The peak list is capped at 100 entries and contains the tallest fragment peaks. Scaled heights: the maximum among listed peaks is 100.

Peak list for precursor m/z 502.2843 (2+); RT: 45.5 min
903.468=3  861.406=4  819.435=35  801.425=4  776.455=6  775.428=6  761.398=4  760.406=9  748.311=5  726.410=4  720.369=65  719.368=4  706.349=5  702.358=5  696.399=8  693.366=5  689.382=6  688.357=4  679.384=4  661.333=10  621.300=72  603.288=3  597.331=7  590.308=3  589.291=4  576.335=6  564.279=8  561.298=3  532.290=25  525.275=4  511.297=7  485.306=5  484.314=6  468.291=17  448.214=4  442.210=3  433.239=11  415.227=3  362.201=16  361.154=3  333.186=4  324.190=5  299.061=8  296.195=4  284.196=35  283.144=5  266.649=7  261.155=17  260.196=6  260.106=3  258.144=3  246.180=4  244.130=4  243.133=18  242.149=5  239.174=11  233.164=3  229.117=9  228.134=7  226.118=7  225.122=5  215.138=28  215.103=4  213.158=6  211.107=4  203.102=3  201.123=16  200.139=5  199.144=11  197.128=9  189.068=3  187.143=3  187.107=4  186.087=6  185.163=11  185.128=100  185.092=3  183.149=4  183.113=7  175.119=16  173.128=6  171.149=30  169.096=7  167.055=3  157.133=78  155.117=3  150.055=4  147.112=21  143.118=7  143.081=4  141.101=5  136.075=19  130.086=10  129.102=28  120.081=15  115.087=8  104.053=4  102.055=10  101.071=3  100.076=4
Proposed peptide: ALVVGMATNK, 99%
Theoretical neutral mass: 1002.5532 Da | Precursor mass error: +0.8 ppm | Neutral mass: 1002.554 Da | Residues the ladder does not order: A1-L2
Fragment matches:
y1	147.11
y2	261.16
y3	362.20
y4	433.24
y5	564.28
y6	621.30
y7	720.37
y8	819.44
b2	185.13
b3	284.20
y1-H2O	129.10
y1-NH3	130.09
y2-NH3	244.13
y4-H2O	415.23
y6-H2O	603.29
y7-H2O	702.36
y8-H2O	801.43
a2	157.13
int(VV-CO)	171.15
int(LV-CO)	185.16
int(GM)	189.07
int(VV)	199.14
int(LV)	213.16
int(GMA)	260.11
int(GMAT)	361.15
imm(M)	104.05

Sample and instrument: The origin of the sample is Marchantia polymorpha. Sample details: run type: fraction series; material: thallus with rhizoids; pooled conditions: Tak-1, Tak-2, Mpfer-1, Mpmri-1; extract: strong cation exchange fractionation; fraction: SCX fraction 5. For digestion, trypsin was used. Peptides were fragmented with HCD and the spectra were recorded on Q Exactive Plus.